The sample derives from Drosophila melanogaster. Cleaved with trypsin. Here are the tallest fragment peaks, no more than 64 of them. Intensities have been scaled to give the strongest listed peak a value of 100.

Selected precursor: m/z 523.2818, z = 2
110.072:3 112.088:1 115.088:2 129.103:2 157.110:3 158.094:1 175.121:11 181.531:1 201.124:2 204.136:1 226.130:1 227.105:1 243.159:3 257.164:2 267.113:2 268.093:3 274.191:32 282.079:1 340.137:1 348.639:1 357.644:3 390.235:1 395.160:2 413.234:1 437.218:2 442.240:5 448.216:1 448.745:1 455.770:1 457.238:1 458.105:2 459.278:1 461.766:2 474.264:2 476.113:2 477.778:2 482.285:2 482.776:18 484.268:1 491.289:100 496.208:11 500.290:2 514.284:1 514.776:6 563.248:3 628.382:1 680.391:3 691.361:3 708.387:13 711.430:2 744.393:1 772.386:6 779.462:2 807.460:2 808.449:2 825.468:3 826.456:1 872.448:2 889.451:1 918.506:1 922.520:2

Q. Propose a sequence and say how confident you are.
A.
* RNM[+15.9949]KPEVR: 99%

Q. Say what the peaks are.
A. 112.088 immonium R-NH3 | 157.110 y1-H2O | 158.094 y1-NH3 | 175.121 y1 | 243.159 a2 | 257.164 y2-NH3 | 274.191 y2 | 482.285 y4-H2O | 491.289 p-CH4SO++ | 500.290 y4 | 514.284 p-H2O++ | 514.776 p-NH3++ | 628.382 y5 | 708.387 b6-CH4SO | 744.393 a6 | 772.386 b6 | 807.460 b7-CH4SO | 825.468 y7-CH4SO | 872.448 y7-NH3 | 889.451 y7

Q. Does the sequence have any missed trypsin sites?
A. Yes; the enzyme missed 1, after R1.

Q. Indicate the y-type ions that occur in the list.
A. y1, y2, y4, y5 and y7.

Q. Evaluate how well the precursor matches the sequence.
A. The theoretical value, m/z 523.2822, yields a relative error of -0.8 ppm.

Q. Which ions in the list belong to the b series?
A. b6.